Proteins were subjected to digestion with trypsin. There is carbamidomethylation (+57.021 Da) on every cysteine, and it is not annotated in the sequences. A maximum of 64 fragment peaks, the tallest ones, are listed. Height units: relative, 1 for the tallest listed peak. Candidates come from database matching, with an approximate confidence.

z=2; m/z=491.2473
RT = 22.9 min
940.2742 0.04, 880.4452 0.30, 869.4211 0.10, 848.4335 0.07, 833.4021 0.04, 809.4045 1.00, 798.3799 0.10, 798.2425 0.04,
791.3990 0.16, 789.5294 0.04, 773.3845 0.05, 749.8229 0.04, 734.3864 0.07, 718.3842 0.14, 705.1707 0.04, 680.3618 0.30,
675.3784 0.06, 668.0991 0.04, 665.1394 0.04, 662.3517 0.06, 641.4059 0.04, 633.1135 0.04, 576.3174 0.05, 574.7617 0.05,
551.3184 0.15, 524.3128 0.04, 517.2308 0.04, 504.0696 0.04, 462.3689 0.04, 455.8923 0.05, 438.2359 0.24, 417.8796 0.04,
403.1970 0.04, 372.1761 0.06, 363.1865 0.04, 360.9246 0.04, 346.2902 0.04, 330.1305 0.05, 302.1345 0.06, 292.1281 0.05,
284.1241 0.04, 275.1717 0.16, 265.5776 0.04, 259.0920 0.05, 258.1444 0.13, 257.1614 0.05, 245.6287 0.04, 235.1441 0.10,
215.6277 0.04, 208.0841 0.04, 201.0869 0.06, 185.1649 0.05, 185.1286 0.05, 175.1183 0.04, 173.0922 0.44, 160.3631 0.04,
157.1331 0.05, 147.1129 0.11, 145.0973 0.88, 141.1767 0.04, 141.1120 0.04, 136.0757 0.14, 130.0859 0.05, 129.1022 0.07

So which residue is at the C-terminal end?
Lysine [K].

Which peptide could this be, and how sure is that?
* TAEELYQK - 0.99

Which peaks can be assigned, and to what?
ion	m/z
y(1)-H2O	129.1022
y(1)-NH3	130.0859
imm. Y	136.0757
a(2)	145.0973
y(1)	147.1129
b(2)	173.0922
int AE	201.0869
y(2)-H2O	257.1614
y(2)-NH3	258.1444
int EE	259.0920
y(2)	275.1717
b(3)-H2O	284.1241
int YQ	292.1281
b(3)	302.1345
int AEE	330.1305
int EEL	372.1761
y(3)	438.2359
y(4)	551.3184
y(5)-H2O	662.3517
y(5)	680.3618
y(6)-H2O	791.3990
y(6)	809.4045
y(7)	880.4452

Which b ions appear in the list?
b2 and b3.